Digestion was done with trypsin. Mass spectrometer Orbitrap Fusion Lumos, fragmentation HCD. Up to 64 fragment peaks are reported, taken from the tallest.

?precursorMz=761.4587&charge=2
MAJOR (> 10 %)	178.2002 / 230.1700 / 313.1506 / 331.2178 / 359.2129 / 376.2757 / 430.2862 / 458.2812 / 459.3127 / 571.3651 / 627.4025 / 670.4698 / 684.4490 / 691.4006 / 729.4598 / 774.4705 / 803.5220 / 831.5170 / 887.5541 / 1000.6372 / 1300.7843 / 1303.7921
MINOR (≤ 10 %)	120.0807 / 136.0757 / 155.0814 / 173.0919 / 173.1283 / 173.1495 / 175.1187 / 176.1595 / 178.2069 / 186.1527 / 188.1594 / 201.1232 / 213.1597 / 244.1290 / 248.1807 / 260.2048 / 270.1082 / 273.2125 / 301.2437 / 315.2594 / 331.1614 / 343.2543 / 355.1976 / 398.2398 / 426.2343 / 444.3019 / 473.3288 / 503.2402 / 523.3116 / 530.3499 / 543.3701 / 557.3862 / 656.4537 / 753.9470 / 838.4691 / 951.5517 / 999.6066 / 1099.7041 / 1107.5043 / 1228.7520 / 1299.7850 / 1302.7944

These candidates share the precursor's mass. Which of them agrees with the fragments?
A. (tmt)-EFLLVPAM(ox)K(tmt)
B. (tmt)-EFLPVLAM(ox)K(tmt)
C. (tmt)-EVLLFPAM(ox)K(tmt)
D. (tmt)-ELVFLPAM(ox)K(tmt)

(C)
Matched b and y ion counts: 6 for A, 4 for B, 11 for C and 8 for D.

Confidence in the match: 99%
Fragment matches: 627.40 [y4-CH4SO], 729.46 [precursor-CH4SO++], 571.37 [b3], 684.45 [b4], 230.17 [whole tag], 458.28 [b2], 831.52 [b5], 359.21 [b1], 774.47 [y5-CH4SO], 376.28 [y1], 803.52 [a5], 887.55 [y6-CH4SO], 459.31 [y2-CH4SO], 430.29 [a2], 691.40 [y4], 1000.64 [y7-CH4SO], 331.22 [a1], 543.37 [a3], 656.45 [a4], 1099.70 [y8-CH4SO], 120.08 [imm(F)], 530.35 [y3-CH4SO], 999.61 [b7], 838.47 [y5], 213.16 [internal VL], 951.55 [y6], 523.31 [y2]